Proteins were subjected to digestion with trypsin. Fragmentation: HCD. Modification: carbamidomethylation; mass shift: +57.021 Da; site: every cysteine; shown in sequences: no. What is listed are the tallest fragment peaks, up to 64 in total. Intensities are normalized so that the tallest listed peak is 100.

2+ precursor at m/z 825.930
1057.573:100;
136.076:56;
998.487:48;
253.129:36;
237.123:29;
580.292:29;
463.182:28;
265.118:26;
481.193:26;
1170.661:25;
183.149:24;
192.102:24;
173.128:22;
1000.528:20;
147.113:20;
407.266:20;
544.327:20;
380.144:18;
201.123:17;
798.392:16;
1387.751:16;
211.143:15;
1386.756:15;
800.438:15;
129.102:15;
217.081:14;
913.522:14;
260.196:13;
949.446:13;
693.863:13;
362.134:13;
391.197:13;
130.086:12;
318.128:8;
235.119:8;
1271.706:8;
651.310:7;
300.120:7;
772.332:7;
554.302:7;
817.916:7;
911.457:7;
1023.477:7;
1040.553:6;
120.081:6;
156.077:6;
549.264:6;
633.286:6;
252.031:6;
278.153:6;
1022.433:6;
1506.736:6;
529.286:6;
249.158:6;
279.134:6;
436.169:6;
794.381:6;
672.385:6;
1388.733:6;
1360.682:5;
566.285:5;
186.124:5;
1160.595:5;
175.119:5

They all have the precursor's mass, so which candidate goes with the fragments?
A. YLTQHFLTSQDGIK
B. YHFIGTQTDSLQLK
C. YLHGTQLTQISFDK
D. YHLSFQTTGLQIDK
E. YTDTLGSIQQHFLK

Answer: E

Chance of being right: 99%
What each peak is: 120.081 is imm(F) | 129.102 is y1-H2O | 130.086 is y1-NH3 | 136.076 is imm(Y) | 147.113 is y1 | 173.128 is internal SI-CO | 201.123 is internal SI | 217.081 is internal TD | 237.123 is a2 | 260.196 is y2 | 265.118 is b2 | 300.120 is internal TDT-H2O | 318.128 is internal TDT | 362.134 is b3-H2O | 380.144 is b3 | 407.266 is y3 | 463.182 is b4-H2O | 481.193 is b4 | 529.286 is y9^2+ | 544.327 is y4 | 633.286 is b6-H2O | 672.385 is y5 | 693.863 is y12^2+ | 800.438 is y6 | 913.522 is y7 | 1040.553 is y9-NH3 | 1057.573 is y9 | 1170.661 is y10 | 1271.706 is y11